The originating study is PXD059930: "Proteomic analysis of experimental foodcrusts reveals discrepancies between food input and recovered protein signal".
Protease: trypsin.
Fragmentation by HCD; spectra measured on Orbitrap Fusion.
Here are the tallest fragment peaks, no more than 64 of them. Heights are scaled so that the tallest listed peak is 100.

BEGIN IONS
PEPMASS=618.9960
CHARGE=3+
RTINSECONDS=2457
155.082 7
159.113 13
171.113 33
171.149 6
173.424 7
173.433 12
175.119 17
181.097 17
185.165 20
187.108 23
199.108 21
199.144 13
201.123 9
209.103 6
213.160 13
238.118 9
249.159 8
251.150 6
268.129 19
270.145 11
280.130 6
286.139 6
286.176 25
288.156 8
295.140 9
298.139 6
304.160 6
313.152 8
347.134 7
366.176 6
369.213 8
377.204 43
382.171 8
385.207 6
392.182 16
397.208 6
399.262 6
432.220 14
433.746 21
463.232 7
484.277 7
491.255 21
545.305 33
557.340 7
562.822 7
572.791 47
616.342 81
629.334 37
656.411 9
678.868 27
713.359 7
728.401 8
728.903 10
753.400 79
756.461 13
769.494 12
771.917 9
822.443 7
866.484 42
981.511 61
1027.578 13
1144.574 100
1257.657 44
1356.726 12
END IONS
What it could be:
#1 GGPTSVVIYDIHALQER (99%)
Mods: none; Calculated monoisotopic mass: 1853.9636 Da; Mass error: +1.4 ppm; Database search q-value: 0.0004; Source protein: ribose-phosphate diphosphokinase (BVRB_9g205950, A0A0J8BM38); Position in protein: 130-146; Neutral mass: 1853.966 Da; Order taken from the database: G1-P3
Fragment annotation:
y1+ 175.119
y2+ 304.160
y3+ 432.220
y4+ 545.305
y5+ 616.342
y6+ 753.400
y6++ 377.204
y7+ 866.484
y7++ 433.746
y8+ 981.511
y8++ 491.255
y9+ 1144.574
y9++ 572.791
y10+ 1257.657
y10++ 629.334
y11+ 1356.726
y11++ 678.868
y12++ 728.401
y13++ 771.917
y14++ 822.443
b4+ 313.152
b4-H2O+ 295.140
b5-H2O+ 382.171
GP internal 155.082
SV-CO internal 159.113
PT-CO internal 171.113
VV-CO internal 171.149
PT-H2O internal 181.097
VI-CO internal 185.165
SV internal 187.108
PT internal 199.108
VV internal 199.144
HA internal 209.103
VI internal 213.160
IH internal 251.150
PTS-H2O internal 268.129
TSV-H2O internal 270.145
PTS internal 286.139
SVV internal 286.176
TSV internal 288.156
DIH internal 366.176
PTSV internal 385.207
IYD internal 392.182
SVVI internal 399.262
PTSVV internal 484.277
y12++ isotope 728.903